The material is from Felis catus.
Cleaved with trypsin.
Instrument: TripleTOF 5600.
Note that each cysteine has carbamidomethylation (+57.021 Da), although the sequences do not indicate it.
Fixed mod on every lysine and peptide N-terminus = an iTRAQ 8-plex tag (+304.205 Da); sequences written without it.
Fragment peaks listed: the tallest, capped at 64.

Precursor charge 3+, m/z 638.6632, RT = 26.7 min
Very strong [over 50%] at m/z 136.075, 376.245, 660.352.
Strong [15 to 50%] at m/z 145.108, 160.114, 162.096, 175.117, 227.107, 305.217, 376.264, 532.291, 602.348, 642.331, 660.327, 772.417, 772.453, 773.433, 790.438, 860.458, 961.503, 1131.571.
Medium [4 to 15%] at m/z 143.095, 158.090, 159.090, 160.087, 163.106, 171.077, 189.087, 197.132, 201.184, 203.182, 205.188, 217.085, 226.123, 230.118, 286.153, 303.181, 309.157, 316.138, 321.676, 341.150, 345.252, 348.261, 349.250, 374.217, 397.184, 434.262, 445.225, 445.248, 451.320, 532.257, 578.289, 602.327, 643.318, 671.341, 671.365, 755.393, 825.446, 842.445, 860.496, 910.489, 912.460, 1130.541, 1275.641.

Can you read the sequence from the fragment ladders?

At charge 3+, a precursor m/z of 638.6632 gives a neutral mass of 1912.968 Da.

Starting from water plus a proton (19.018), the y series reads from the C-terminus:
y1 175.117: +156.099 = R
y2 303.181: +128.064 = Q
y3 374.217: +71.036 = A
y4 445.248: +71.031 = A
y5 532.291: +87.043 = S
y6 660.352: +128.061 = Q
y7 773.433: +113.081 = L/I
y8 860.458: +87.025 = S
y9 961.503: +101.045 = T
Remaining mass between the last y ion and MH+: 952.47 = a stretch of undetermined residues

b series read N-terminus first; origin at a proton (1.007):
b1 376.245: +375.238 = A with the terminal +304.21
b3 602.348: +226.103 = possibly E + P
b5 790.438: +188.090 = possibly S + T

The complement of y 961.503 lies 163.04 from b 790.438: Y

So far the sequence reads A[226.103 Da][188.090 Da]YTSLQSAAQR, with masses in place of the unread parts. L is written for L/I.

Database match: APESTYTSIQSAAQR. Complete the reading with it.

PE accounts for the 226.103 gap (calc. 226.095).
ST accounts for the 188.090 gap (calc. 188.080).
The whole peptide comes to 1912.980 Da, against 1912.968 measured.

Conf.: 0.99
Interpreted peaks:
376.245,b1
136.075,immonium Y
660.352,y6
532.291,y5
790.438,b5
961.503,y9
860.458,y8
175.117,y1
773.433,y7
602.348,b3
305.217,whole tag
642.331,y6-H2O
772.417,b5-H2O
171.077,internal-ST-H2O
286.153,y2-NH3
303.181,y2
158.090,y1-NH3
189.087,internal-ST
348.261,a1
671.365,b4-H2O
321.676,y6-H2O 2+
374.217,y3
445.248,y4
643.318,y6-NH3
217.085,internal-ES
842.445,y8-H2O